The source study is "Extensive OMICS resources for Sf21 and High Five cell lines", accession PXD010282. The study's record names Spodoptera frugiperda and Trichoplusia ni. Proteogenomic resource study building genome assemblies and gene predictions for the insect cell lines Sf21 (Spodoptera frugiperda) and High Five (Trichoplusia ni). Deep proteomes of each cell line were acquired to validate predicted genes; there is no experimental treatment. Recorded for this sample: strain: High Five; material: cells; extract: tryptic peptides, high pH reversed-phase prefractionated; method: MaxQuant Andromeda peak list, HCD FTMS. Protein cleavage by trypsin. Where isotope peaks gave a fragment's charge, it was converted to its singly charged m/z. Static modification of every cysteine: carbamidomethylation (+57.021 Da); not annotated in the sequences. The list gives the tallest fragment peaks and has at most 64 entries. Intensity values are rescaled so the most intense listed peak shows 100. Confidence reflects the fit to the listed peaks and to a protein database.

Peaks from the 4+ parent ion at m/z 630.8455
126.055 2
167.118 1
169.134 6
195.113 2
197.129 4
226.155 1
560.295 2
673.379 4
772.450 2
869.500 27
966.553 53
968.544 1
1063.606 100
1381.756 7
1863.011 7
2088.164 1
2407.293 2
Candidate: ITSMPKPVGIDPLQILNERENR (confidence 60%)
Labelled peaks: 197.129 = b(2)-18, 1381.756 = y(11), 1863.011 = y(16), 2088.164 = y(18), 2407.293 = y(21)